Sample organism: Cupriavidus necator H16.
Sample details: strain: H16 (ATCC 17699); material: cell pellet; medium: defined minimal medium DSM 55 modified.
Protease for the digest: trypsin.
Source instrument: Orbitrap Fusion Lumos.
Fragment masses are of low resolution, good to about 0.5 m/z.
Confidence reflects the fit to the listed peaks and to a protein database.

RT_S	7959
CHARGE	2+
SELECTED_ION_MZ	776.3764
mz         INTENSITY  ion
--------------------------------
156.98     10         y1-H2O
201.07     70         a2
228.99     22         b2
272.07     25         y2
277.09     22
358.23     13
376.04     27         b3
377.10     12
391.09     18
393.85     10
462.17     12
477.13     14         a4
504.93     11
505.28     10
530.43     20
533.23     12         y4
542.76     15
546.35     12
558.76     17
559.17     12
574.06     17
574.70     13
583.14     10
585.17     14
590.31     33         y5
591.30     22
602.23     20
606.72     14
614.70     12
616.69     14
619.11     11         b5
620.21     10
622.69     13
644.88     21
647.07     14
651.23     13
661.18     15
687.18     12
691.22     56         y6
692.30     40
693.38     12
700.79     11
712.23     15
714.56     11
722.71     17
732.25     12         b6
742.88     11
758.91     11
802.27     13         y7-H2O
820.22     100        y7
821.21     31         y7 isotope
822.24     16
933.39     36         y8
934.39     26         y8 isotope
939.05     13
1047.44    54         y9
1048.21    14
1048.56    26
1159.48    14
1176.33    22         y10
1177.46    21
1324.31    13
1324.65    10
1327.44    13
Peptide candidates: {"DLFENIETGNFPR": "near certain, 99%"}
Chemical formula: C69H102N18O23; Calculated mass: 1550.7365 Da; Cleavages seen: 9 of 12; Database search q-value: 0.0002; Protein match: Catalase (katE1, Q0K737); Protein positions: 244-256; Neutral mass: 1550.738 Da; Residues whose order the peaks leave open: D1-L2, N10-F11, P12-R13